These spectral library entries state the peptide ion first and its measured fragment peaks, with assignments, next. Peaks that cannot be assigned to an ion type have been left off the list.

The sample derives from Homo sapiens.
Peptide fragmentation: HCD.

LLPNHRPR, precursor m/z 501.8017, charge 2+
110.072 3 immonium H
157.109 3 y1-H2O
175.119 7 y1
199.181 20 a2
212.104 5 int PN
227.175 4 b2
272.172 13 y2
283.170 6 y4^2
331.677 4 y5-NH3^2
340.192 3 y5^2
380.205 28 y6-NH3^2
388.718 100 y6^2
428.274 2 y3
436.748 3 y7-NH3^2
445.258 7 y7^2
493.289 12 precursor-NH3^2
505.264 4 int PNHR
548.304 4 y4-NH3
565.336 3 y4
662.352 2 y5-NH3
679.376 3 y5
759.403 15 y6-NH3
776.427 22 y6
Confidence in the match: 0.99